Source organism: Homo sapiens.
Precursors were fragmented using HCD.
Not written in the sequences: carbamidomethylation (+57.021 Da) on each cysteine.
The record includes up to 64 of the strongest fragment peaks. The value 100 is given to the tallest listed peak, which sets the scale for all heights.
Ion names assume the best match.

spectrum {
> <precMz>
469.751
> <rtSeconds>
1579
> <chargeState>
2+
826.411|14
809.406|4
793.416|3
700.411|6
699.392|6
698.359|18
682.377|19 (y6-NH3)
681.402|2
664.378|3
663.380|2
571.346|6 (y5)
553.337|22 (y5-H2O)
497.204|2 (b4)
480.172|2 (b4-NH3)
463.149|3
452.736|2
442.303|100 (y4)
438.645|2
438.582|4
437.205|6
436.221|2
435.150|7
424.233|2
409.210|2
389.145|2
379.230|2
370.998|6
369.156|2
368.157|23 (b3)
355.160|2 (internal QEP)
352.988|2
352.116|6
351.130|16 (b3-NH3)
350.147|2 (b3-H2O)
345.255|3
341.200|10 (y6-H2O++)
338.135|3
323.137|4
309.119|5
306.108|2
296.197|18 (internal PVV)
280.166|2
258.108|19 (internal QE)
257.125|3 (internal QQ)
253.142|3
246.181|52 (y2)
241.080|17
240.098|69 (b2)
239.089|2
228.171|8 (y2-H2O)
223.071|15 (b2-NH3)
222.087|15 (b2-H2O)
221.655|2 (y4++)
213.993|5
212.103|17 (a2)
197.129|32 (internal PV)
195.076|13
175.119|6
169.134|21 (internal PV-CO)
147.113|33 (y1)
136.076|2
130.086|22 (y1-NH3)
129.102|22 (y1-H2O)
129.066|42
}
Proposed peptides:
#1 (pyro)-QQQEPVVK	almost certain
Theoretical neutral mass: 937.4869 Da
Backbone bonds with an ion: 5 of 7
Precursor neutral mass: 937.487 Da